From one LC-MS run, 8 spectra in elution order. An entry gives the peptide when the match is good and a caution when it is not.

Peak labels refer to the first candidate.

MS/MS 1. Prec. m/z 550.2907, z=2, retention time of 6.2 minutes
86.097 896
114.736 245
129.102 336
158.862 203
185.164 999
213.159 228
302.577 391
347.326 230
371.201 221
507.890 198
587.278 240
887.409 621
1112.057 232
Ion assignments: 86.097 L/I immonium, 129.102 y1-18, 185.164 a2, 213.159 b2, 371.201 y3, 587.278 y5, 887.409 y8
Call: IVSNVTDSHK
Match confidence: 0.90
Alternative assignments: n/a
Molecular formula: C46H78N14O17; Neutral mass: 1098.567 Da

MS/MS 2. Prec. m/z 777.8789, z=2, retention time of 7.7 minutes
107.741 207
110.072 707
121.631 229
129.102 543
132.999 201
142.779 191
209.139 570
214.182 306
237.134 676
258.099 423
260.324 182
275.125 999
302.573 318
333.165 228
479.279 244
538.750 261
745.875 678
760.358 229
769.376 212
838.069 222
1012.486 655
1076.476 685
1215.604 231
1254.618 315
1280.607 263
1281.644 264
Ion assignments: 110.072 H immonium, 209.139 a2, 237.134 b2, 333.165 b3-18, 479.279 b4, 538.750 y10^2, 745.875 p-64^2, 769.376 p-17^2, 1012.486 y10-64, 1076.476 y10, 1254.618 y12-64
Call: HVNKPPVSGGEM(ox)MR
Match confidence: 0.30
Alternative assignments: HVNKPPVSGGEMM(ox)R (0.30); anything else (0.40)
Positional isomers that this scan does not fully resolve.
Neutral mass: 1553.743 Da

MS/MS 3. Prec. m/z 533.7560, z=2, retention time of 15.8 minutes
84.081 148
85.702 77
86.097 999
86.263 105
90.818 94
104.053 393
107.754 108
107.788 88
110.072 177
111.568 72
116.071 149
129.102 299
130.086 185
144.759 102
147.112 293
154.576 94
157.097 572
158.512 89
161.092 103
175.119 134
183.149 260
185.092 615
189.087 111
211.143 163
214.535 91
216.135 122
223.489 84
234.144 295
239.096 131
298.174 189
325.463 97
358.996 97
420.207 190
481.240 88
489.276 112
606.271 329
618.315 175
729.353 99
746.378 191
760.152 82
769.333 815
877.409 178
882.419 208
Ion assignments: 84.081 K-17 immonium, 86.097 L/I immonium, 129.102 y1-18, 130.086 y1-17, 147.112 y1, 157.097 a2, 183.149 internal PI-28, 185.092 b2, 211.143 internal PI, 216.135 y2-18, 234.144 y2, 298.174 b3, 420.207 y4, 606.271 y6, 769.333 y7, 882.419 y8
Call: SPIYADGESK
Match confidence: 0.99
Alternative assignments: n/a
Molecular formula: C46H71N11O18; Neutral mass: 1065.497 Da

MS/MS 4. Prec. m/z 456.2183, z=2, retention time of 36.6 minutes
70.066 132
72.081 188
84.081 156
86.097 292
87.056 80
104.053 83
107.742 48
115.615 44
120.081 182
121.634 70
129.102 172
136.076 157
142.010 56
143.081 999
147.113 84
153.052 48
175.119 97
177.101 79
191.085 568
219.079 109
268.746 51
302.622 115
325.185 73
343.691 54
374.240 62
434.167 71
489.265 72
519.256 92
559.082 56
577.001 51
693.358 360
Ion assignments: 84.081 K-17 immonium, 86.097 L/I immonium, 87.056 N immonium, 104.053 M immonium, 120.081 F immonium, 129.102 y1-18, 147.113 y1, 191.085 a2, 219.079 b2, 374.240 y3, 434.167 internal GFDN, 489.265 y4, 693.358 y6
Call: SMGFDNLK
Match confidence: 0.95
Alternative assignments: n/a
Molecular formula: C39H62N10O13S; Neutral mass: 910.422 Da

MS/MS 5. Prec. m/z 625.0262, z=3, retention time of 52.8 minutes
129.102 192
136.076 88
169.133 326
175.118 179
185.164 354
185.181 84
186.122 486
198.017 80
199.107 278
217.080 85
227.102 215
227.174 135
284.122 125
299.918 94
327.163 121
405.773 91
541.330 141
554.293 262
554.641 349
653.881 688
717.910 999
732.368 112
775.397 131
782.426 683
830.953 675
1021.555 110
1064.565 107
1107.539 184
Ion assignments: 175.118 y1, 185.164 a2, 199.107 internal PE-28, 227.102 internal PE, 284.122 internal PEG, 405.773 y7^2, 541.330 y10^2, 653.881 y12^2, 717.910 y14^2, 775.397 b8-17, 782.426 y15^2, 830.953 y16^2
Call: LVPEGAPQGVDRLPVIGR
Match confidence: 0.90
Alternative assignments: n/a
Molecular formula: C83H141N25O24; Neutral mass: 1872.057 Da

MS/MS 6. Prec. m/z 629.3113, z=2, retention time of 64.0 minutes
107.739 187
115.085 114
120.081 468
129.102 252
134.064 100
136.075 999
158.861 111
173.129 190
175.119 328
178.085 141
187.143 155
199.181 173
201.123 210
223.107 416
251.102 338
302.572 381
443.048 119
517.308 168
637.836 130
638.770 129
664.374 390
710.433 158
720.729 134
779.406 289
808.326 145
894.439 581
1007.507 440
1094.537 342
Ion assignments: 120.081 F immonium, 136.075 Y immonium, 173.129 internal SL-28, 175.119 y1, 201.123 internal SL, 223.107 a2, 251.102 b2, 517.308 y4, 664.374 y5, 779.406 y6, 894.439 y7, 1007.507 y8, 1094.537 y9
Call: YSLDDFTLQR
Match confidence: 0.99
Alternative assignments: n/a
Molecular formula: C56H84N14O19; Neutral mass: 1256.608 Da

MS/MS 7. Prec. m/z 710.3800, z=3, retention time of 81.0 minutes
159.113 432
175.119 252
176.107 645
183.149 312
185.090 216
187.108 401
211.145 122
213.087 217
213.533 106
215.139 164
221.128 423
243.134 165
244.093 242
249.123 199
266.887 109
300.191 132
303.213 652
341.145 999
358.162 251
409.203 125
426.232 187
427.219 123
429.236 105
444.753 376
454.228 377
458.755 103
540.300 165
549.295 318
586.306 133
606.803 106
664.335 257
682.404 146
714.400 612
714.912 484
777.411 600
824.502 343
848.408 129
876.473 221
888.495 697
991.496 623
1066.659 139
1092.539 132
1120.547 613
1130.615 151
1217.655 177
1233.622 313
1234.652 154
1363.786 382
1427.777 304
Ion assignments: 175.119 y1, 221.128 a2, 249.123 b2, 303.213 y2, 341.145 internal PDQ, 427.219 internal PLSE, 444.753 y7^2, 454.228 internal PDQL, 540.300 internal PLSEL, 682.404 y12-64^2, 714.400 y12^2, 824.502 y7-64, 888.495 y7, 1130.615 y9, 1217.655 y10, 1363.786 y12-64
Call: FTPDQLPLSELPM(ox)LLDKR
Match confidence: 0.90
Alternative assignments: n/a
Molecular formula: C96H157N23O29S; Neutral mass: 2128.118 Da

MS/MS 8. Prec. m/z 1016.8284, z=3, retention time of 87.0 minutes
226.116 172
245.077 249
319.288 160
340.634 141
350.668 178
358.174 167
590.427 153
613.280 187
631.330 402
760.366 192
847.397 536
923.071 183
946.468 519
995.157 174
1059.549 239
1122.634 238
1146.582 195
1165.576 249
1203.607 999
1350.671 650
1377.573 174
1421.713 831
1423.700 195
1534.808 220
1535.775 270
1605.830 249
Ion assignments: 245.077 internal DE, 631.330 y5, 760.366 y6, 847.397 y7, 946.468 y8, 1059.549 y9, 1146.582 y10, 1203.607 y11, 1350.671 y12, 1421.713 y13, 1534.808 y14, 1605.830 y15
Call: AVDEGQGIDWATAEALAFGSLVSEGYHVR
Match confidence: 0.90
Alternative assignments: n/a
Molecular formula: C135H202N36O45; Neutral mass: 3047.463 Da

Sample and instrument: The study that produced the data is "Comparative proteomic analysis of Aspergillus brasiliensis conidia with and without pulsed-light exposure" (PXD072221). Sample source (organism): Aspergillus brasiliensis CBS 101740. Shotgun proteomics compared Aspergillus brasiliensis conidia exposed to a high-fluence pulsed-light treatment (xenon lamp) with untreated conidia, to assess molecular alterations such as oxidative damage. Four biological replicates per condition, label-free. Recorded for this sample: strain: CBS 101740; material: conidia; treatment: untreated control; dose: 0 J/cm2. The enzyme used for digestion was trypsin. Analysis was carried out on Q Exactive HF.